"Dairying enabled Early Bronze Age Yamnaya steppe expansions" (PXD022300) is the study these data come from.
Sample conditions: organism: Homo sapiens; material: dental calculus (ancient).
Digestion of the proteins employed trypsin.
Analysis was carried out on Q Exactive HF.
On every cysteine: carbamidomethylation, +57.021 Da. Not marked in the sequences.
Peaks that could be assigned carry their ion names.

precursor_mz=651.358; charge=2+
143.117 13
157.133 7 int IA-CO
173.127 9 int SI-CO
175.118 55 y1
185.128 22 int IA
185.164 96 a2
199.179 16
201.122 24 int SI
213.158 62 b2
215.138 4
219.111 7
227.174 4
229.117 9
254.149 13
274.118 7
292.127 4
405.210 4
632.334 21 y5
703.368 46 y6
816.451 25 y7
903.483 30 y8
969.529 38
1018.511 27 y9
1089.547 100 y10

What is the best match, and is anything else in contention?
{"LVADSIASQLER": 0.99}

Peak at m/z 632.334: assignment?
The ion y5 gives the peak at m/z 632.334; it corresponds to the last 5 residues (SQLER), charge 1+.

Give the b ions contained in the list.
b2.